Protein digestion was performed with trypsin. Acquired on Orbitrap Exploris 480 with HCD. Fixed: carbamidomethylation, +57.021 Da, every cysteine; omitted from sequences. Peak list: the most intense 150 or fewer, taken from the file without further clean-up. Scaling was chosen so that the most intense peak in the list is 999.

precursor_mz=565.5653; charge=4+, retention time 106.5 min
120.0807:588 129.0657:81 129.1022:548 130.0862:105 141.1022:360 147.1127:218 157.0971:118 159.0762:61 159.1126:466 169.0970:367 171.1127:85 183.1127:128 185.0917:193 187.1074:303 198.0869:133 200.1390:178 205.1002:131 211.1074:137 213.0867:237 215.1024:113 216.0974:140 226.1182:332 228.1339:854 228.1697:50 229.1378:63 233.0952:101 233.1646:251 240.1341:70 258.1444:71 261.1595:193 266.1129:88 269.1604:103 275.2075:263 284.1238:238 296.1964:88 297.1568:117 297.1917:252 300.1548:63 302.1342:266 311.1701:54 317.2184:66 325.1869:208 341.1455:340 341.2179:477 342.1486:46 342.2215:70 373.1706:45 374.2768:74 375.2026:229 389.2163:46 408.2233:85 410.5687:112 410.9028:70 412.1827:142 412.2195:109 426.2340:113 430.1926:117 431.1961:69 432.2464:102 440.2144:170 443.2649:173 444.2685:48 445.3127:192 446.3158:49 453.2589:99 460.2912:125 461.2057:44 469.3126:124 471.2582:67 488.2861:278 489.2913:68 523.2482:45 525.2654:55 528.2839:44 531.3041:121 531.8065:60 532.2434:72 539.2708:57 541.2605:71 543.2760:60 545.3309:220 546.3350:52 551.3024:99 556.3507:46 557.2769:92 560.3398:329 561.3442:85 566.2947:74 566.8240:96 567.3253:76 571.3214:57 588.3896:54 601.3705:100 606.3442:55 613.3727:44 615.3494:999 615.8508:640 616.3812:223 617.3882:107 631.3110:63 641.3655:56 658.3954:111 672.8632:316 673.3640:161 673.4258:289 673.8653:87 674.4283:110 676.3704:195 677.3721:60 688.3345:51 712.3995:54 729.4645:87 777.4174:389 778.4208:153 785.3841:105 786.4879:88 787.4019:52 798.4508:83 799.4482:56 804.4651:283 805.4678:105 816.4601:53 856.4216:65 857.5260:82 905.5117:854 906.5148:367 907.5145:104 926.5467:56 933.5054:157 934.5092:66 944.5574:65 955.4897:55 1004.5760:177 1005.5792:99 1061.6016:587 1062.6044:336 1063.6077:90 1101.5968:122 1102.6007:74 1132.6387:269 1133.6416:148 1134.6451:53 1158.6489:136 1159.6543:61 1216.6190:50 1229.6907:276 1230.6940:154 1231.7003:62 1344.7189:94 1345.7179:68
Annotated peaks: -
Likeliest peptide: no confident match
Precursor neutral mass: 2258.232 Da